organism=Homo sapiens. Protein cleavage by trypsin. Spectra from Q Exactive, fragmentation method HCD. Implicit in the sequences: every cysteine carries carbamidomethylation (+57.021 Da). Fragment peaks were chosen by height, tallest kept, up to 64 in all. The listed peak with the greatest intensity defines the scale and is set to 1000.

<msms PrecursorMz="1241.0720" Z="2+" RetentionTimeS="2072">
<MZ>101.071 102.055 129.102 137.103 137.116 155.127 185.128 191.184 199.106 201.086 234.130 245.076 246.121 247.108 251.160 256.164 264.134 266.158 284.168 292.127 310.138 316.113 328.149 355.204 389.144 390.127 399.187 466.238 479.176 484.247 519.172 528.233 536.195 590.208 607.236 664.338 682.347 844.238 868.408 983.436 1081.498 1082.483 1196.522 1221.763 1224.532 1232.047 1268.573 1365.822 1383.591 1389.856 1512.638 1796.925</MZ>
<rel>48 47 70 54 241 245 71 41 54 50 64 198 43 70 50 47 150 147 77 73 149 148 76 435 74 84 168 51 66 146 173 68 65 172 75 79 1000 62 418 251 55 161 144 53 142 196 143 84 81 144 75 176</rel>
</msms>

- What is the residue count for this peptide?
  Peptide length = 21 residues.

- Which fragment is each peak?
  - 101.071: a1+
- 102.055: immonium E
- 137.116: y1-H2O+
- 155.127: y1+
- 185.128: int AL
- 199.106: int PT
- 201.086: int EA
- 245.076: int DE
- 251.160: int NK[+8.0142]
- 264.134: a2+
- 266.158: y2-H2O+
- 284.168: y2+
- 292.127: b2+
- 310.138: int EPT-H2O
- 316.113: int DEA
- 328.149: int EPT
- 355.204: y3+
- 389.144: b3-H2O+
- 390.127: b3-NH3+
- 399.187: int PTEA
- 466.238: y4-H2O+
- 479.176: int YDEA
- 484.247: y4+
- 519.172: b4-NH3+
- 536.195: b4+
- 590.208: b5-NH3+
- 607.236: b5+
- 664.338: y6-H2O+
- 682.347: y6+
- 868.408: y8+
- 983.436: y9+
- 1081.498: b9-NH3+
- 1196.522: b10-NH3+
- 1268.573: y11+

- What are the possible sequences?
  QYDEALNK[+8.0142]QDWVDGEPTEAEK[+8.0142], confident

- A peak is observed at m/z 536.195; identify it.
  You are looking at b4+ at m/z 536.195, which corresponds to the first 4 residues (QYDE), charge 1+.

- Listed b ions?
  b2, b4 and b5.

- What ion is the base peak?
  The peak at m/z 682.347 comes from y6+, that is, the last 6 residues (PTEAEK), charge 1+.

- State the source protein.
  DNA-dependent protein kinase catalytic subunit (PRKDC, P78527), residues 2971 to 2991.